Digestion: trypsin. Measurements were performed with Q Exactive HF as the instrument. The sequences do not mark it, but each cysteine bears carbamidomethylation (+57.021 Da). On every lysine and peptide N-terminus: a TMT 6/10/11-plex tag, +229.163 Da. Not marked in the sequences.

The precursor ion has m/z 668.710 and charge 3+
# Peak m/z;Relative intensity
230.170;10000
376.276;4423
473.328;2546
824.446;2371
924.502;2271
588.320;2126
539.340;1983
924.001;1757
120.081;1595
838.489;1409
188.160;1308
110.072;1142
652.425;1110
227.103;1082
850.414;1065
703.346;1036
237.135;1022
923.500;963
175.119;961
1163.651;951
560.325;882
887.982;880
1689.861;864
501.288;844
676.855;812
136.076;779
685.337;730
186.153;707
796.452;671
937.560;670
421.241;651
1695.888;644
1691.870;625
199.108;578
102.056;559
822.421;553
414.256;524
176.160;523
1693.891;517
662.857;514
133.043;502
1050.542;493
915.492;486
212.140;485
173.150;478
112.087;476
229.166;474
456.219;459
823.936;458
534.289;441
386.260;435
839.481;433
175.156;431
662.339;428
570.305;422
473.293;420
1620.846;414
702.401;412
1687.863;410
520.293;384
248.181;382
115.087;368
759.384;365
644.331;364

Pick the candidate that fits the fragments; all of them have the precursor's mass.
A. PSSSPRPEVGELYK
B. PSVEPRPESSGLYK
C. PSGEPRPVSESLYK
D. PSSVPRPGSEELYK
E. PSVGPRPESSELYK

Which one? A, PSSSPRPEVGELYK. The counts of b and y ions that match are 12 for A, 5 for B, 5 for C, 6 for D and 5 for E.

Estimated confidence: almost certain, 99%
Fragment matches: 102.056 -> imm(E); 112.087 -> imm(R-17); 136.076 -> imm(Y); 230.170 -> cleaved tag; 376.276 -> y1; 386.260 -> a2; 414.256 -> b2; 421.241 -> b6^2; 473.293 -> a3; 501.288 -> b3; 534.289 -> b8^2; 539.340 -> y2; 560.325 -> a4; 570.305 -> b4-18; 588.320 -> b4; 652.425 -> y3; 676.855 -> b11^2; 824.446 -> b6-17; 838.489 -> y5; 937.560 -> y6; 1050.542 -> b8-17; 1163.651 -> y8